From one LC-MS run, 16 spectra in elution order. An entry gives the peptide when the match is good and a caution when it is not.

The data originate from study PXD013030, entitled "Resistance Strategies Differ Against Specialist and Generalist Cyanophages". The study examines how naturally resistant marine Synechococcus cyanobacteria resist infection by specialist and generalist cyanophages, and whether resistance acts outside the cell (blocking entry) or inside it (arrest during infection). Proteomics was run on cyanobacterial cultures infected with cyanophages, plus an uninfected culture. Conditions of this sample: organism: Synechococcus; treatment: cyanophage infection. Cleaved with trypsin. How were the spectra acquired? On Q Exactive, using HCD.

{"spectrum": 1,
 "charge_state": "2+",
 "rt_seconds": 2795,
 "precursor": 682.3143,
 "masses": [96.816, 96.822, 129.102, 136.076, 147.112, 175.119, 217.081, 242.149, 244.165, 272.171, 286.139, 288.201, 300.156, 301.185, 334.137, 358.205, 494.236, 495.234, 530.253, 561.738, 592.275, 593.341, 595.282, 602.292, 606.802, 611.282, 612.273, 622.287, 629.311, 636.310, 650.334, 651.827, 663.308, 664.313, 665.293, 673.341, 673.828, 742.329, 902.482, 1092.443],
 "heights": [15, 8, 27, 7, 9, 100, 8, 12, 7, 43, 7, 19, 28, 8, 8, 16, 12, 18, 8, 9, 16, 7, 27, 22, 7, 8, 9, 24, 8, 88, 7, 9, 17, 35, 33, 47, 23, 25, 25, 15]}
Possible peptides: {"IQADH(cam)PDEEPR": "55%", "IQAD(cam)HPDEEPR": "10%"}
Positional isomers that this scan does not fully resolve.
Marked peaks (best match):
- y1, 175.119
- b2, 242.149
- y2, 272.171
- y4, 530.253
- y9(2+), 561.738
- b5, 622.287
- y6, 742.329
- b9, 1092.443

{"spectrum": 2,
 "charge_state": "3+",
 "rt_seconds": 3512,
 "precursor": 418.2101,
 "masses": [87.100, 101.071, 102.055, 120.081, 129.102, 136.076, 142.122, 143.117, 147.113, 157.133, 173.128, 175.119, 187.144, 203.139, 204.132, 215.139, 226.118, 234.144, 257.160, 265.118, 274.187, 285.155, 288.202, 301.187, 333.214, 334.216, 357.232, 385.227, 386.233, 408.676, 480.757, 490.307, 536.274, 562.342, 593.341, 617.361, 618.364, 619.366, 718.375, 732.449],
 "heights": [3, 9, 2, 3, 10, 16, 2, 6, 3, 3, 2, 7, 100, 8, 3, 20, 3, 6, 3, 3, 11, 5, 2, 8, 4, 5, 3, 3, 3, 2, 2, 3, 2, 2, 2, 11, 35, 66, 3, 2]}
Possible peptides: {"YEGK(cam)SELDVR": "25%", "(cam)-YEGKSELDVR": "10%"}
Positional isomers that this scan does not fully resolve.
Marked peaks (best match):
- immonium E, 102.055
- immonium Y, 136.076
- y1, 175.119
- y2-NH3, 257.160
- a2, 265.118
- y2, 274.187
- y8(2+), 480.757
- y9-H2O(2+), 536.274
- y6, 718.375

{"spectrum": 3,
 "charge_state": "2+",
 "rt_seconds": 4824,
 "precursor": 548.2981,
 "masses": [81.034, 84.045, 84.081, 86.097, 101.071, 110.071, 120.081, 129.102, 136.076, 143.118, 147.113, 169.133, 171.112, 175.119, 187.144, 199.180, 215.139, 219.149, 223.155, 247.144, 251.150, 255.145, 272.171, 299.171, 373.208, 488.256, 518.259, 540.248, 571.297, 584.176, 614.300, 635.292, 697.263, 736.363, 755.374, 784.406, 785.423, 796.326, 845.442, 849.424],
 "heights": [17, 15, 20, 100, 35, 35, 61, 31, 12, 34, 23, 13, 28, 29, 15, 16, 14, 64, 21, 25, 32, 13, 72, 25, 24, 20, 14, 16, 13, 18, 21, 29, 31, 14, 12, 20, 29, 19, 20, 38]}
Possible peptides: not identified

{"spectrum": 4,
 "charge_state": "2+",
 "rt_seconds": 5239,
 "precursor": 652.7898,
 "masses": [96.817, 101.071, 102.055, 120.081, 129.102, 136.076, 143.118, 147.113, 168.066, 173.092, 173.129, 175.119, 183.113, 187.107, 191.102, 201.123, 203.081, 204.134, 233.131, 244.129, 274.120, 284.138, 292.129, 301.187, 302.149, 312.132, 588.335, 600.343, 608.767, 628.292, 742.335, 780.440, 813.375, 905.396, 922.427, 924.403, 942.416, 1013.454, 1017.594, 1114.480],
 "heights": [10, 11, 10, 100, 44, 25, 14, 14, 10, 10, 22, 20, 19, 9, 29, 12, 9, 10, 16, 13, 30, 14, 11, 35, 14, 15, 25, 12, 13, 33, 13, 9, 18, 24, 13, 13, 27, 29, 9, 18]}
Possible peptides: {"GSFAELH(cam)EGETA": "20%", "GSFAELHEGE(cam)TA": "10%", "GSFAELHE(cam)GETA": "5%"}
Positional isomers that this scan does not fully resolve.
Marked peaks (best match):
- immonium E, 102.055
- immonium F, 120.081
- y2-H2O, 173.092
- y2, 191.102
- b3-H2O, 274.120
- b3, 292.129
- y7, 813.375
- y8-H2O, 924.403
- y8, 942.416
- y9, 1013.454
- b10, 1114.480

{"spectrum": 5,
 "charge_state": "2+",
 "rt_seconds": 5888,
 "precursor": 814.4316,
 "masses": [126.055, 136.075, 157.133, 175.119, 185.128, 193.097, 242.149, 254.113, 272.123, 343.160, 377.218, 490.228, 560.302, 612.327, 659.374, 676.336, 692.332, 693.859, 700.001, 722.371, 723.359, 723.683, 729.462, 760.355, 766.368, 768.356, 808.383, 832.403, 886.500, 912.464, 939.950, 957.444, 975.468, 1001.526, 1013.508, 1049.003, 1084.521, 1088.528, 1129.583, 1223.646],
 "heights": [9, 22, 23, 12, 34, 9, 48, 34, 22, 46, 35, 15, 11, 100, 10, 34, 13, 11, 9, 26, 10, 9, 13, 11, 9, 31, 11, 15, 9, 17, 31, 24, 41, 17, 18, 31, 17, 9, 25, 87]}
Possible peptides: {"AIGYPLTVHGTGGQTR": "90%"}
Matched intensity: 45%
Marked peaks:
- immonium Y, 136.075
- a2, 157.133
- y1, 175.119
- b2, 185.128
- b3, 242.149
- y12(2+), 612.327
- y7, 676.336
- y13(2+), 693.859
- y14(2+), 722.371
- y9, 912.464
- y10, 1013.508
- y12, 1223.646

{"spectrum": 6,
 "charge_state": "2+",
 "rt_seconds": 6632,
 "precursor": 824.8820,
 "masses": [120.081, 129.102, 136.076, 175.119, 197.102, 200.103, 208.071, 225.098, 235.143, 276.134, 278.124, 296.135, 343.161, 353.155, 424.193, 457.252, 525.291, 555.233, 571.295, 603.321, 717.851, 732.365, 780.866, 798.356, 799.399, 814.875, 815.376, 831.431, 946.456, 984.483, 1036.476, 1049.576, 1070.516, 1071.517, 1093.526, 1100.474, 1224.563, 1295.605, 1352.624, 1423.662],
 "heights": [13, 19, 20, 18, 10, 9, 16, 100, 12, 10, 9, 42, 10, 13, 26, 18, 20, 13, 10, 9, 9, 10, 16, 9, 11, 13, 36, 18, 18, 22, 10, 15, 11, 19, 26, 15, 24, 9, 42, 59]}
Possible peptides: {"SHAGAMFDVENTVNR via the M+1 peak": "99%"}
Matched intensity: 67%
Marked peaks:
- immonium F, 120.081
- y1, 175.119
- a2, 197.102
- AGA internal, 200.103
- b2, 225.098
- b3-H2O, 278.124
- b3, 296.135
- VEN internal, 343.161
- b4, 353.155
- b5, 424.193
- b6, 555.233
- y5, 603.321
- y6, 732.365
- y14(2+), 780.866
- p-H2O(2+), 815.376
- y7, 831.431
- y8, 946.456
- y9, 1093.526
- y10, 1224.563
- y11, 1295.605
- y12, 1352.624
- y13, 1423.662

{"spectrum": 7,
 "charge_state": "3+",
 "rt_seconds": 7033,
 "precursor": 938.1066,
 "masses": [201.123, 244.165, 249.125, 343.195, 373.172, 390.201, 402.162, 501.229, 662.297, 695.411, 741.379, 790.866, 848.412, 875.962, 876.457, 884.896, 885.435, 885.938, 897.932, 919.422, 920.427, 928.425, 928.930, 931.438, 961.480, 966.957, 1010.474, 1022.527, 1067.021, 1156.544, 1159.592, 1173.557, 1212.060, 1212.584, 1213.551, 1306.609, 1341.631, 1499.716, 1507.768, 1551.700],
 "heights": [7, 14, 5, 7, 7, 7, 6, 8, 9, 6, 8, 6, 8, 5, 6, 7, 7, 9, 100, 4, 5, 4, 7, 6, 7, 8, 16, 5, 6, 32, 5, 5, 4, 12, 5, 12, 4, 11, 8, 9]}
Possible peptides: unassigned

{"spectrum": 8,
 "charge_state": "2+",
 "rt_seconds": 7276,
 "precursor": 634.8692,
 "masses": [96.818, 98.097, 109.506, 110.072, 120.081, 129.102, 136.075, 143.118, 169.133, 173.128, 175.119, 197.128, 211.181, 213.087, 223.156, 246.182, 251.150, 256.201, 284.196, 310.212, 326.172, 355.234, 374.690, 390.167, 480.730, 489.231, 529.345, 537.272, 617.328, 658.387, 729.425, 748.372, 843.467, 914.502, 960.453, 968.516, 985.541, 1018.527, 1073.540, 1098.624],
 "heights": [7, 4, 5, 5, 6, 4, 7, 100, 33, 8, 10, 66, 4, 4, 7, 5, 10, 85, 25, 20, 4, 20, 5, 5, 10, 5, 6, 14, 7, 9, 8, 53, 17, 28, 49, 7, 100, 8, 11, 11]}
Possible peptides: {"(cam)-IIAANAEAIVAR": "75%"}
Marked peaks:
- a1, 143.118
- y1, 175.119
- a2, 256.201
- b2, 284.196
- b3, 355.234
- y5, 529.345
- y6, 658.387
- y7, 729.425
- y8, 843.467
- y9, 914.502
- y10-NH3, 968.516
- y10, 985.541
- y11, 1098.624

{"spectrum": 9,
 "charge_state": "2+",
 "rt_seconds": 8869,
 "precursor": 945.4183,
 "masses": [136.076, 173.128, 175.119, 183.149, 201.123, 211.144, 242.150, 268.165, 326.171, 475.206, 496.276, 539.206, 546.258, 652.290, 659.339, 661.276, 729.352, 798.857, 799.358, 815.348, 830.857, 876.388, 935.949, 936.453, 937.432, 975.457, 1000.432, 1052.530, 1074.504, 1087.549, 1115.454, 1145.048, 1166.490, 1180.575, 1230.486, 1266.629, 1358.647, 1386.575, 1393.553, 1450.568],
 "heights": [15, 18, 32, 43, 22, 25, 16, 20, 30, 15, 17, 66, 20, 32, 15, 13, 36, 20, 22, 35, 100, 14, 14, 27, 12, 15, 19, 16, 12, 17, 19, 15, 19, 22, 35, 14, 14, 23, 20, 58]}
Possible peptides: {"LDPLGYDDNAYIGM(ox)C(cam)R via the M+1 peak": "99%"}
Matched intensity: 72%
Marked peaks:
- immonium Y, 136.076
- y1, 175.119
- PL-CO internal, 183.149
- a2, 201.123
- PL internal, 211.144
- PLG internal, 268.165
- b3, 326.171
- y4-CH4SO, 475.206
- b5, 496.276
- y4, 539.206
- PLGYD internal, 546.258
- y5, 652.290
- b6, 659.339
- y14-CH4SO(2+), 798.857
- y14-CH4SO(2+) 13C, 799.358
- y6, 815.348
- y14(2+), 830.857
- y8, 1000.432
- y9, 1115.454
- y10-CH4SO, 1166.490
- y10, 1230.486
- y12-CH4SO, 1386.575
- y11, 1393.553
- y12, 1450.568

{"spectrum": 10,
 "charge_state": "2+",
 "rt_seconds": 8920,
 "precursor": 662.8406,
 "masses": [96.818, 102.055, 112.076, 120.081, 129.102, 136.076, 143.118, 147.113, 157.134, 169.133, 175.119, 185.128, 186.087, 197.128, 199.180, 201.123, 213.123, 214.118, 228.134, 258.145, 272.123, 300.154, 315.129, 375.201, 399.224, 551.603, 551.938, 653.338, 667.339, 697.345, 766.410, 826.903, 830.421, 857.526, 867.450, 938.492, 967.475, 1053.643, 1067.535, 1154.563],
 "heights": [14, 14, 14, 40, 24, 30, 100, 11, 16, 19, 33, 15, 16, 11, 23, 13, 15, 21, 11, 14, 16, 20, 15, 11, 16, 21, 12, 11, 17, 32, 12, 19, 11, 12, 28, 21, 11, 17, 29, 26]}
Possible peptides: {"(cam)-LSEATVSEYLR": "85%"}
Matched intensity: 40%
Marked peaks:
- immonium E, 102.055
- immonium Y, 136.076
- a1, 143.118
- y1, 175.119
- b2, 258.145
- y5, 667.339
- y6, 766.410
- y7, 867.450
- y8, 938.492
- y9, 1067.535
- y10, 1154.563

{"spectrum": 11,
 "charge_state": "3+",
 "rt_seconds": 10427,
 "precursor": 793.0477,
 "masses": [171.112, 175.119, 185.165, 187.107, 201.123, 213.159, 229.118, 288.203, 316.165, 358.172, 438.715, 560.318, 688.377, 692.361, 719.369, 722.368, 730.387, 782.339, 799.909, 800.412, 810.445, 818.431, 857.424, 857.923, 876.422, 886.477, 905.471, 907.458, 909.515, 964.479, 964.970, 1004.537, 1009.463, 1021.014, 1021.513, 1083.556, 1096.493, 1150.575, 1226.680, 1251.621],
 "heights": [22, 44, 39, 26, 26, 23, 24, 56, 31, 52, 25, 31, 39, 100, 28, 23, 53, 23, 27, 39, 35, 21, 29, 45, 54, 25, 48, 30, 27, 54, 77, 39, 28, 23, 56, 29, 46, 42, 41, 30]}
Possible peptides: {"YKIEYIVEDGASDW(ox)PTFAEK": "40%"}
Marked peaks:
- y7-H2O(2+), 438.715
- y6, 692.361
- b6, 810.445
- y7-H2O, 876.422
- b7, 909.515
- y8, 1009.463
- b8-NH3, 1021.513
- y9, 1096.493

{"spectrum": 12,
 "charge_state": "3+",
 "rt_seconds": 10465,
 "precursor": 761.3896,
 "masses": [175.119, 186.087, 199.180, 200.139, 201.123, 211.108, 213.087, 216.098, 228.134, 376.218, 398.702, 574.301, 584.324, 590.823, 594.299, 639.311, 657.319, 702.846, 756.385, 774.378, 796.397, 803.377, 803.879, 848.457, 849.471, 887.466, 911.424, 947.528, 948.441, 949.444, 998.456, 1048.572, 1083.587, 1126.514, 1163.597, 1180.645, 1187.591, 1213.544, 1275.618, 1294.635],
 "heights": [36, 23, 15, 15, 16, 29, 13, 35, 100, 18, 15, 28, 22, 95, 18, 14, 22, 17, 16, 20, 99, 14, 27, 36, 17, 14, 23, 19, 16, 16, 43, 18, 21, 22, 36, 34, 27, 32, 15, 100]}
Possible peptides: {"ESATVNAGQELPPVVDVPGLC(cam)K via the M+2 peak": "55%"}
Marked peaks:
- y5, 574.301
- y11(2+), 590.823
- y8, 887.466
- y10, 1083.587
- y11, 1180.645
- b13, 1294.635

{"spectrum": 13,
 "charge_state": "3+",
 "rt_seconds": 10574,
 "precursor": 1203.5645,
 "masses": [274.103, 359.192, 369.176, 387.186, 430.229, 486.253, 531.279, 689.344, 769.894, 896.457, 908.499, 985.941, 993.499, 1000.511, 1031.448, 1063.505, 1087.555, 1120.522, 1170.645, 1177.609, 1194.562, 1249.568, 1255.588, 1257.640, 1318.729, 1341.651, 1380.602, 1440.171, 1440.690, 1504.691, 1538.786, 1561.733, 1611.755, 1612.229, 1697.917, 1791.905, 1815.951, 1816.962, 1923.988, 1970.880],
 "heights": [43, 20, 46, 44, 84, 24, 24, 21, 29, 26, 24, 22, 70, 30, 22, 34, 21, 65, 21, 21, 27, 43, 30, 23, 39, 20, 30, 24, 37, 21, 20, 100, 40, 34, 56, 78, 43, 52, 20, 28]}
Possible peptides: {"ADSLVN(deam)GAAQAVYTKFPYTTQMEGPNYSATPEGK via the M+1 peak": "75%", "ADSLVNGAAQ(deam)AVYTKFPYTTQMEGPNYSATPEGK via the M+1 peak": "15%"}
Marked peaks (best match):
- b3, 274.103
- a4, 359.192
- b4-H2O, 369.176
- b4, 387.186
- y4, 430.229
- b5, 486.253
- y5, 531.279
- y7, 689.344
- y18(2+), 985.941
- y10, 1063.505
- y11, 1120.522
- y12, 1249.568
- y22(2+), 1255.588
- y13, 1380.602
- y26(2+), 1440.171
- y29(2+), 1561.733
- y18, 1970.880

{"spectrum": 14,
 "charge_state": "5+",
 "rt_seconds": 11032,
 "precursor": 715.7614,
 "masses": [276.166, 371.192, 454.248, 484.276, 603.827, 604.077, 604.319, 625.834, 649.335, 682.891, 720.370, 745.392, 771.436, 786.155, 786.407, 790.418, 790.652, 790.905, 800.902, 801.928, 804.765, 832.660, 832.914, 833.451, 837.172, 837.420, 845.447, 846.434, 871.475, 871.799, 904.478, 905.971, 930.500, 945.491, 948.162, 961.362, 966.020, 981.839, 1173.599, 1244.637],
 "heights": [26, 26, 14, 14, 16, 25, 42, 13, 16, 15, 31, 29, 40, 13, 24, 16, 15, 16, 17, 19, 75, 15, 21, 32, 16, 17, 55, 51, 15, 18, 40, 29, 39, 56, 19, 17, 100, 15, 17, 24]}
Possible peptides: {"VEGETNTDDLSPATHATTRPDIPLHALAMLETR via the M+2 peak": "90%"}
Matched intensity: 27%
Marked peaks:
- y2, 276.166
- y5, 649.335
- y12(2+), 682.891
- y6, 720.370
- y22(3+), 804.765
- y7, 833.451
- y24(3+), 871.475
- y8, 904.478
- y26(3+), 948.162
- b9, 961.362
- y27(3+), 981.839

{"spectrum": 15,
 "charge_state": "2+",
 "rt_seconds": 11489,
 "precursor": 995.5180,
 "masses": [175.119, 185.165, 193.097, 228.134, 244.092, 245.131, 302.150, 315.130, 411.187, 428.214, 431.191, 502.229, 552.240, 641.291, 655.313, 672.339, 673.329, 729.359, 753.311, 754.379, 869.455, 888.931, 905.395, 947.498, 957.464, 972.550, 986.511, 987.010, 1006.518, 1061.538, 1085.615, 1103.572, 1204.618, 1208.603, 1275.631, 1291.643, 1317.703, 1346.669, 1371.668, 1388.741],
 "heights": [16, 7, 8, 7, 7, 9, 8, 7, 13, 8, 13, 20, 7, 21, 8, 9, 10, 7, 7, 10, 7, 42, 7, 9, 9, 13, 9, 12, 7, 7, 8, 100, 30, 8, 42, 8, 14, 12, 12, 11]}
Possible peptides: {"LMLN(deam)EALTPPFSSNVIDK": "50%", "LMLNEALTPPFSSNVIDK via the M+1 peak": "40%"}
The 1 Da shift has two readings: isotope or deamidation.
Marked peaks (best match):
- b2, 245.131
- b6-H2O, 655.313
- p-H2O(2+), 986.511
- p-H2O(2+) 13C, 987.010
- y9, 1006.518
- y10, 1103.572
- y11, 1204.618
- y12, 1317.703
- y13, 1388.741

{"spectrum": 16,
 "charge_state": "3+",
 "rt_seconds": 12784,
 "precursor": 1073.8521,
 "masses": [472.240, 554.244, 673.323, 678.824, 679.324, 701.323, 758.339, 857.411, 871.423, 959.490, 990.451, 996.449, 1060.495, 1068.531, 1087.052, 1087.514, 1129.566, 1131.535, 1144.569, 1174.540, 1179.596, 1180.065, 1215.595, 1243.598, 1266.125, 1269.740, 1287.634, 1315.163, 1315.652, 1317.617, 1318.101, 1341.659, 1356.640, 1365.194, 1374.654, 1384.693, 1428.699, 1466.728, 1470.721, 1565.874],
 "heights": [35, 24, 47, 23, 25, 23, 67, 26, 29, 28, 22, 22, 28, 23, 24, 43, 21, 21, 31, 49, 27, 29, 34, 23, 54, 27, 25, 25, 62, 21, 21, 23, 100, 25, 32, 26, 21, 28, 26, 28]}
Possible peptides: {"DTALAIVNDKAGISAGDC(cam)ASLSSEIGTYFDR via the M+2 peak": "85%"}
Matched intensity: 36%
Marked peaks:
- b5, 472.240
- y12-H2O(2+), 678.824
- y12-NH3(2+), 679.324
- y5, 701.323
- y6, 758.339
- y7, 871.423
- y9, 1087.514
- y10, 1174.540
- y11, 1287.634
- y12-H2O, 1356.640
- y12, 1374.654